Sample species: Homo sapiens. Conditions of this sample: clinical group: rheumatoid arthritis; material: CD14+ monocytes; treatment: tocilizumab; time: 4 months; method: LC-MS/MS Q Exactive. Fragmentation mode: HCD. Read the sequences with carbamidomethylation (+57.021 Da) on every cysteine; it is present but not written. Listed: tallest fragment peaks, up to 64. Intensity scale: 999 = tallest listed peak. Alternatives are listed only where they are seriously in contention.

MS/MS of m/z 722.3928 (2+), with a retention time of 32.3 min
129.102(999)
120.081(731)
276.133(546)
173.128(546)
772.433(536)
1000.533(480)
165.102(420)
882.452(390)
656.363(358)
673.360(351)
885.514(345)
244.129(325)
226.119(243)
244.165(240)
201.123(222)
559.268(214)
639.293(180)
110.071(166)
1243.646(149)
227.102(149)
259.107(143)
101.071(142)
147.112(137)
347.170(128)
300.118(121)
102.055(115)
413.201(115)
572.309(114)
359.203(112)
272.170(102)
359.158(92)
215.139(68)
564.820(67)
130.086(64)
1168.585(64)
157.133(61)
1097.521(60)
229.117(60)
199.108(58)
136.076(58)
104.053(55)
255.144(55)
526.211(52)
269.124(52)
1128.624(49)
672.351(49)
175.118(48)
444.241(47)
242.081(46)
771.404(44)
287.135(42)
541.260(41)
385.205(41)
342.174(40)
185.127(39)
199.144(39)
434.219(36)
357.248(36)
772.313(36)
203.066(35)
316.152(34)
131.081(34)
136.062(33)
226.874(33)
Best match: SLDKDIVTNVSPR
Reliability: confident, 99%
Modifications: none
Molecular formula: C61H106N18O22
Calculated monoisotopic mass: 1442.7729 Da
Mass error: -1.3 ppm
Intensity explained: 34%
Protein: Dihydropyrimidine dehydrogenase [NADP(+)] (DPYD, Q12882)
Taxon: Homo sapiens
Measured neutral mass: 1442.771 Da
Residues whose order the peaks leave open: S1-L2, N9-V10
Assignments: y1 (175.118), y2 (272.170), y3 (359.203), y5 (572.309), y6 (673.360), y7 (772.433), y8 (885.514), y9 (1000.533), y10 (1128.624), y10++ (564.820), y11 (1243.646), b2 (201.123), b3 (316.152), b4 (444.241), b5 (559.268), b6 (672.351), y2-NH3 (255.144), y3-NH3 (342.174), b5-H2O (541.260), a2 (173.128)